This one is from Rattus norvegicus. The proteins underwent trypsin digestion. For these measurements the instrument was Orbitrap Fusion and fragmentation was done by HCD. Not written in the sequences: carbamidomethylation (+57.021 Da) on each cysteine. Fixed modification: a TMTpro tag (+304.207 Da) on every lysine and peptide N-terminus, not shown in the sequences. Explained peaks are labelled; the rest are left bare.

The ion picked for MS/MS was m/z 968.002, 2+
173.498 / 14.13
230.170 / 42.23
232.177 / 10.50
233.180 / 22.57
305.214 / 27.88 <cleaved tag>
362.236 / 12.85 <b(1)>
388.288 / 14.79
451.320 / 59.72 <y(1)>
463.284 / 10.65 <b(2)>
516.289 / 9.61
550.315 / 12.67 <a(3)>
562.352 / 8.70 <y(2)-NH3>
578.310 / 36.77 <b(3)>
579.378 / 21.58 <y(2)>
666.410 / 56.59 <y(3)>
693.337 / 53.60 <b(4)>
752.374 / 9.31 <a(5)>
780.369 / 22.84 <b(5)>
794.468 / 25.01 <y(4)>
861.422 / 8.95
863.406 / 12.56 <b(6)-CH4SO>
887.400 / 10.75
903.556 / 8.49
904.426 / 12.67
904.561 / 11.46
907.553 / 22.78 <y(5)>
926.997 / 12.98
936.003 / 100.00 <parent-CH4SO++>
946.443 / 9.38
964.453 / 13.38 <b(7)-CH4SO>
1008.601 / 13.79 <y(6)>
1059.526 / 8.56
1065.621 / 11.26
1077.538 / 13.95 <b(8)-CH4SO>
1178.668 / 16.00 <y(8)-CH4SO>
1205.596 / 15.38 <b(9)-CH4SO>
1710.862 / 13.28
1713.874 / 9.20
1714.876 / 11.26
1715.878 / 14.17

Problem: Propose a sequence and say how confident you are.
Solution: GTDDSM[Oxidation]TLQSQK
Assignment confidence: 99%
Other candidates: none found

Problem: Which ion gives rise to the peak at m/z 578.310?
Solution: The annotation at m/z 578.310 is b(3), which stands for the first 3 residues (GTD), charge 1+.

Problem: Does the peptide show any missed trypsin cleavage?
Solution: None were missed.

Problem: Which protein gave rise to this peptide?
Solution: 18 kDa Sin3-associated polypeptide (Sap18, A0ABK0LBN4), residues 136 to 147; number of other genes with the same peptide: 1.

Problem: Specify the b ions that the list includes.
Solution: b1, b2, b3, b4 and b5.